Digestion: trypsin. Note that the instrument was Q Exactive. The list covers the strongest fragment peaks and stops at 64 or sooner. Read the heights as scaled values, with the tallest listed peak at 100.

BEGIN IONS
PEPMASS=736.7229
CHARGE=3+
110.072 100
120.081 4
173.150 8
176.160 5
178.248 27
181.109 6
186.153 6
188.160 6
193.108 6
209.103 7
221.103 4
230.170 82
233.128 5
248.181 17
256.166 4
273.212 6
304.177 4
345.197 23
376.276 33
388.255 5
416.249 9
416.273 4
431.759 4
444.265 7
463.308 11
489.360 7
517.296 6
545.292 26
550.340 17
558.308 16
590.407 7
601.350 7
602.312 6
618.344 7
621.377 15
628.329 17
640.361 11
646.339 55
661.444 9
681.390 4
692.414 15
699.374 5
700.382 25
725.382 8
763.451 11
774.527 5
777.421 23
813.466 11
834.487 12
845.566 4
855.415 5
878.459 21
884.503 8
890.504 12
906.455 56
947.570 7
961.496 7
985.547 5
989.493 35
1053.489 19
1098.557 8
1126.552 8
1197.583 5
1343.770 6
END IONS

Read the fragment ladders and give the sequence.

The neutral mass of the precursor (m/z 736.7229, 3+) is 2207.147 Da.

Stepping through the y ions from the C-terminus, beginning from water plus a proton (19.018):
y1 376.276: +357.258 = K(+229.16)
y2 463.308: +87.032 = S
y3 550.340: +87.032 = S
y4 621.377: +71.037 = A
y5 692.414: +71.037 = A
y6 763.451: +71.037 = A
y7 834.487: +71.036 = A
y8 947.570: +113.083 = L/I
Interval from the last y ion to the full peptide (MH+): 1260.58 = a gap, left open

The b ladder begins at 1.007 (a proton) and is read from the N-terminus:
b1 416.249: +415.242 = W with the terminal +229.16
b2 545.292: +129.043 = E
b3 646.339: +101.047 = T
b5 906.455: +260.116 = a mass that would fit L/I + M(+15.99), or P + Y
b6 1053.489: +147.034 = M(+15.99)

Given the precursor mass, the b ion at 1053.489 and the y ion at 947.570 break bonds that are 208.10 apart: a mass that would fit A + H

Partial sequence: [TMT6plex]-WET[260.116 Da]M[Oxidation][208.10 Da]LAAAASSK[TMT6plex]. Each L may be isoleucine.

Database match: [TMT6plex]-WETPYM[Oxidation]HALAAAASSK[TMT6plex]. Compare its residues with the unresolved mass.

Gap 260.116 -> PY (260.116)
Gap 208.10 -> HA (208.096)
Whole peptide: calculated 2207.145 Da, measured 2207.147.

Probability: 99%
Peak assignments: y1 at 376.28 | y2 at 463.31 | y3 at 550.34 | y4 at 621.38 | y5 at 692.41 | y6 at 763.45 | y7 at 834.49 | y8 at 947.57 | b1 at 416.25 | b2 at 545.29 | b3 at 646.34 | b5 at 906.46 | b6 at 1053.49 | b3-H2O at 628.33 | b4-H2O at 725.38 | b6-CH4SO at 989.49 | b7-CH4SO at 1126.55 | b8-CH4SO at 1197.58 | a1 at 388.26 | a2 at 517.30 | a3 at 618.34 | a5 at 878.46 | int(HA-CO) at 181.11 | int(HA) at 209.10 | int(ALA) at 256.17 | immonium H at 110.07 | cleaved tag at 230.17